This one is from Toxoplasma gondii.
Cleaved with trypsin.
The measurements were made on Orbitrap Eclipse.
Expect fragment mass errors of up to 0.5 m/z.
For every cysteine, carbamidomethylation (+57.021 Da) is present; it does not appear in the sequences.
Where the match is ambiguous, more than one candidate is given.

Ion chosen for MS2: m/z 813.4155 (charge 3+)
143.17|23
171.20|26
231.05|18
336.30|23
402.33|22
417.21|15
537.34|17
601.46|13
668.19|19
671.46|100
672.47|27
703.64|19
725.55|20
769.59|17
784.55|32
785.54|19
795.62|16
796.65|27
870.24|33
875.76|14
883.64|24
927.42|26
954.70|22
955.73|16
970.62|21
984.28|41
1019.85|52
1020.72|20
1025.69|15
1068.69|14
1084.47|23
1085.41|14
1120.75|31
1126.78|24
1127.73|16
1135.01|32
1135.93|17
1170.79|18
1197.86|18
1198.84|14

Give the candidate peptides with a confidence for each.
VATEADLFADAHATAAVLPGDGGIR (99%)

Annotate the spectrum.
| m/z | ion |
|---|---|
| 143.17 | a2 |
| 171.20 | b2 |
| 336.30 | y7^2 |
| 402.33 | y4 |
| 668.19 | y14^2 |
| 671.46 | y7 |
| 672.47 | y7 isotope |
| 703.64 | y15^2 |
| 769.59 | b16-H2O^2 |
| 784.55 | y8 |
| 785.54 | y8 isotope |
| 796.65 | y17^2 |
| 870.24 | y18^2 |
| 875.76 | b18-H2O^2 |
| 883.64 | y9 |
| 954.70 | y10 |
| 955.73 | y10 isotope |
| 984.28 | y20^2 |
| 1019.85 | y21^2 |
| 1025.69 | y11 |
| 1084.47 | y22^2 |
| 1126.78 | y12 |
| 1127.73 | y12 isotope |
| 1135.01 | y23^2 |
| 1197.86 | y13 |
| 1198.84 | y13 isotope |

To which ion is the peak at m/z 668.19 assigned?
The signal at m/z 668.19 is annotated y14^2: the last 14 residues (HATAAVLPGDGGIR), charge 2+.

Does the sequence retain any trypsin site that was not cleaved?
None were missed.

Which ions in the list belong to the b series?
b2.

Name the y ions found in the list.
y4, y7, y8, y9, y10, y11, y12, y13, y14, y15, y17, y18, y20, y21, y22 and y23.